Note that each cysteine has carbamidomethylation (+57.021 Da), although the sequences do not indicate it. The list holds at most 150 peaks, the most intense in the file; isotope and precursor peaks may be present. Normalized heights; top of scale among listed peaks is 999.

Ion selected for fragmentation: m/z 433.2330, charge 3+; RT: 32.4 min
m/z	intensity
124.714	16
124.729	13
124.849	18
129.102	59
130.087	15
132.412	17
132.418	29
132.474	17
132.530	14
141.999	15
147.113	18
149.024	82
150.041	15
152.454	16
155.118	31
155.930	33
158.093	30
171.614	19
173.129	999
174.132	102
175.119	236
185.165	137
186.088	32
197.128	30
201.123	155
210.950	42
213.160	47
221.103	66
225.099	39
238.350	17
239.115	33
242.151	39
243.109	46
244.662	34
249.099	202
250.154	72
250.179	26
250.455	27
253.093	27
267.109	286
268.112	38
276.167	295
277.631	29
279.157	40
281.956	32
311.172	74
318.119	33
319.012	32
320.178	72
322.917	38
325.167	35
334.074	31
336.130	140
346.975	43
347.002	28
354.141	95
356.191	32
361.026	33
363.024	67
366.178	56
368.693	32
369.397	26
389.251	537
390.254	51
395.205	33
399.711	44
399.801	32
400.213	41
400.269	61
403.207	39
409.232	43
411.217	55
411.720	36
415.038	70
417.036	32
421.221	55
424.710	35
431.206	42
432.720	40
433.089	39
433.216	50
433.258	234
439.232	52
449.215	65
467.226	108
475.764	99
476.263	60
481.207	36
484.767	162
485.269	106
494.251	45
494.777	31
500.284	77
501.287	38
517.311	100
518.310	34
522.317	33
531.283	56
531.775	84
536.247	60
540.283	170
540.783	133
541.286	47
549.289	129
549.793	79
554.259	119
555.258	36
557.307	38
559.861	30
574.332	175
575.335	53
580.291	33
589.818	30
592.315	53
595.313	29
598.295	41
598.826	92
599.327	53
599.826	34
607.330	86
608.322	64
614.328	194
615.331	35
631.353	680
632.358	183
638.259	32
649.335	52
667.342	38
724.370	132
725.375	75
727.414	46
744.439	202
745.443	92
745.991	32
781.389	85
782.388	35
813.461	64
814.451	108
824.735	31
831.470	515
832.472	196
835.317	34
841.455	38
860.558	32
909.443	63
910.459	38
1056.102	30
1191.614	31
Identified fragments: 175.12 (y1); 276.17 (y2); 389.25 (y3); 517.31 (y4); 574.33 (y5); 631.35 (y6); 744.44 (y7); 831.47 (y8); 484.77 (y9^2+); 549.29 (y10^2+); 598.83 (y11^2+); 201.12 (b2); 467.23 (b4); 554.26 (b5); 277.63 (b5^2+); 667.34 (b6); 724.37 (b7); 781.39 (b8); 909.44 (b9); 158.09 (y1-17); 500.28 (y4-17); 250.15 (y4-18^2+); 557.31 (y5-17); 279.16 (y5-17^2+); 614.33 (y6-17); 727.41 (y7-17); 813.46 (y8-18); 814.45 (y8-17); 475.76 (y9-18^2+); 540.28 (y10-18^2+); 589.82 (y11-18^2+); 449.22 (b4-18); 536.25 (b5-18); 649.34 (b6-18); 325.17 (b6-18^2+); 173.13 (a2); 439.23 (a4); 186.09 (GQ internal); 225.10 (HS internal); 239.12 (EH-28 internal); 242.15 (QL internal); 243.11 (GGQ internal); 249.10 (EH-18 internal); 267.11 (EH internal); 336.13 (EHS-18 internal); 354.14 (EHS internal); 356.19 (LGGQ internal); 366.18 (VEH internal); 395.21 (HSLG internal); 174.13 (a2 M+1); 268.11 (EH internal M+1); 390.25 (y3 M+1); 476.26 (y9-18^2+ M+1); 485.27 (y9^2+ M+1); 501.29 (y4-17 M+1); 518.31 (y4 M+1); 540.78 (y10-18^2+ M+1); 541.29 (y10-18^2+ M+2); 549.79 (y10^2+ M+1); 555.26 (b5 M+1); 575.34 (y5 M+1); 599.33 (y11^2+ M+1); 599.83 (y11^2+ M+2); 615.33 (y6-17 M+1); 632.36 (y6 M+1); 725.38 (b7 M+1); 745.44 (y7 M+1); 782.39 (b8 M+1); 832.47 (y8 M+1)
Rank 1: TVEHSLGGQLTR
Reliability: firm
Runners-up: none found
Modifications: none | Molecular formula: C54H92N18O19 | Mass error: -1.1 ppm | Bond coverage: 11 of 11 | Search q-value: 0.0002 | From protein: Formate dehydrogenase, major subunit (fdnG, A0A916KLL6) | Position in protein: 857-868 | Organism: Dehalococcoides mccartyi | Observed mass: 1296.677 Da

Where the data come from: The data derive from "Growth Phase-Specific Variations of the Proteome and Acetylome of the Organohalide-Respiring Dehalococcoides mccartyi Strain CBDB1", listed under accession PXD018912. Organism of origin: Dehalococcoides mccartyi CBDB1. Recorded for this sample: strain: CBDB1; material: cells; medium: carbonate-buffered synthetic medium with acetate, hydrogen and 1,2,3-trichlorobenzene. The peptides result from digestion with trypsin.